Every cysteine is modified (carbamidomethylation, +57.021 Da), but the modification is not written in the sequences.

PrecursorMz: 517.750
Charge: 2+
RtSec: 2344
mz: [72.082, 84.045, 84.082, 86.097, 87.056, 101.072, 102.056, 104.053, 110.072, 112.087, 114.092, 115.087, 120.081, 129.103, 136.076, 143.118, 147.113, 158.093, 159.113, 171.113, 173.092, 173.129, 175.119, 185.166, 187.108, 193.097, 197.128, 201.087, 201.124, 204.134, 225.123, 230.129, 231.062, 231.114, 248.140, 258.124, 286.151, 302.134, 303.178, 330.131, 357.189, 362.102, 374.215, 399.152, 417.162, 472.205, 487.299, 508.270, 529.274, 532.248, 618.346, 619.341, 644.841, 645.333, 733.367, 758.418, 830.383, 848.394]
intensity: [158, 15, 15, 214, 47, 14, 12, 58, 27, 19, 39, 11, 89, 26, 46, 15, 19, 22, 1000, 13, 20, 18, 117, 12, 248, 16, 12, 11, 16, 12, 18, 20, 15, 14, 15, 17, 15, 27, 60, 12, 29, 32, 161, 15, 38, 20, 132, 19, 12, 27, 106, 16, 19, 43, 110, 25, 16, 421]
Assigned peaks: 175.119 y1+, 303.178 y3+, 374.215 y4+, 487.299 y5+, 618.346 y6+, 733.367 y7+, 848.394 y8+, 187.108 b2+, 302.134 b3+, 417.162 b4+, 158.093 y1-NH3+, 286.151 y3-NH3+, 357.189 y4-NH3+, 830.383 y8-H2O+, 399.152 b4-H2O+, 159.113 a2+, 231.062 int. DD, 330.131 int. VDD, 362.102 int. DDM, 72.082 imm(V), 86.097 imm(L/I), 104.053 imm(M), 112.087 imm(R-NH3)
Proposed peptide: SVDDMIAGAR (confidence 0.99)
Modified residues: none
Share of listed intensity explained: 80%
Bonds covered: 7 of 9
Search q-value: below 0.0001
Protein: Cysteine--tRNA ligase (cysS, A1B9D5)
Species: Paracoccus denitrificans
Order not shown by the fragments: S1-V2, G8-A9

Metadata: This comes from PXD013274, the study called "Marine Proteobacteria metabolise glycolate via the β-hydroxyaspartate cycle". Species: Paracoccus denitrificans PD1222. The proteins had been digested by trypsin. For these measurements the instrument was Q Exactive.